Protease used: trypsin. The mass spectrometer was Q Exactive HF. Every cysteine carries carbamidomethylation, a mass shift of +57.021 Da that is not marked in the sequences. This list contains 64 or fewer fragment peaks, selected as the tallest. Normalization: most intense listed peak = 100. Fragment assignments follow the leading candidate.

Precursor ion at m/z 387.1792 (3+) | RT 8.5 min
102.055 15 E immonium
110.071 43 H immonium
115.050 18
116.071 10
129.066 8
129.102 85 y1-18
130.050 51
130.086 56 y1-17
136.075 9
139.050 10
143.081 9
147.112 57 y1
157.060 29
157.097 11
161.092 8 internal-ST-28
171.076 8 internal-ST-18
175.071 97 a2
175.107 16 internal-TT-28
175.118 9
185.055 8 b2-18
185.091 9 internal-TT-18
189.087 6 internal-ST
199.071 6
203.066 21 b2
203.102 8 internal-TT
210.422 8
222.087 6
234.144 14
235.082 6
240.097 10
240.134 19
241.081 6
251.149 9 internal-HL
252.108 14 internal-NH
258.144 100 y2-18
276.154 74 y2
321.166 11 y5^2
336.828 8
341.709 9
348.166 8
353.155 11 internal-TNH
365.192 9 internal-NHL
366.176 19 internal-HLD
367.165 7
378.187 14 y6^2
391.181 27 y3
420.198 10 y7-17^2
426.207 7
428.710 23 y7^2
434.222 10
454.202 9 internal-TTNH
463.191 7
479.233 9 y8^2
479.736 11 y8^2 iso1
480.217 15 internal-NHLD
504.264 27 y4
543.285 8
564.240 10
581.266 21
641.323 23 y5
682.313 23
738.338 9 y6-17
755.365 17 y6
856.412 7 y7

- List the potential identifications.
  DSTTNHLDEK
Probability correct: 0.99

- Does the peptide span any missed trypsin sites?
  None were missed.

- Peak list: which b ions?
  b2.

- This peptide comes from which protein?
  LWamide neuropeptides isoform X1 (LOC116296704, A0A6P8I7G4, Actinia tenebrosa), residues 27 to 36.

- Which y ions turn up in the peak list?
  y1, y2, y3, y4, y5, y6, y7 and y8.